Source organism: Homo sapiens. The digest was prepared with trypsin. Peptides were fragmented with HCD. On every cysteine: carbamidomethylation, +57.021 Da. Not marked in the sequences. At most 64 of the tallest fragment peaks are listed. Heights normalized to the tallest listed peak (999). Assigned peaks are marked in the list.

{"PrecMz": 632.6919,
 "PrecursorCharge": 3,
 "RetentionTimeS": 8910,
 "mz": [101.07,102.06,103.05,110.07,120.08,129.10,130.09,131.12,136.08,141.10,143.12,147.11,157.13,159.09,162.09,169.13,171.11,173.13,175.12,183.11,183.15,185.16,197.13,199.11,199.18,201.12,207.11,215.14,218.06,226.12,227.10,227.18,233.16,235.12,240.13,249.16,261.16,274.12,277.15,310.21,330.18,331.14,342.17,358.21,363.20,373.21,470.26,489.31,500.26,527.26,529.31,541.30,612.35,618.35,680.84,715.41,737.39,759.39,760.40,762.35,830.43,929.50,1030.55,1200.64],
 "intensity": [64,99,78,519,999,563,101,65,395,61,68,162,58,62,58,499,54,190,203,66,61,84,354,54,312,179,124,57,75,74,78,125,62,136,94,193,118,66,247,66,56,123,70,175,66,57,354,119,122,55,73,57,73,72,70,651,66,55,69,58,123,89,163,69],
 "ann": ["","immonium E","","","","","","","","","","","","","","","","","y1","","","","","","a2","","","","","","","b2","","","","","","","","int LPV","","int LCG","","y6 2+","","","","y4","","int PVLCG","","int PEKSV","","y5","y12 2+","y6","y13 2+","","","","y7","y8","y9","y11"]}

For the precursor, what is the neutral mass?
First m/z − 1.00728, then × 3: 1895.054 Da.

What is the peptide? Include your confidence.
- ILPVLCGLTVDPEKSVR: high, 99%

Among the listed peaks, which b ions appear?
b2.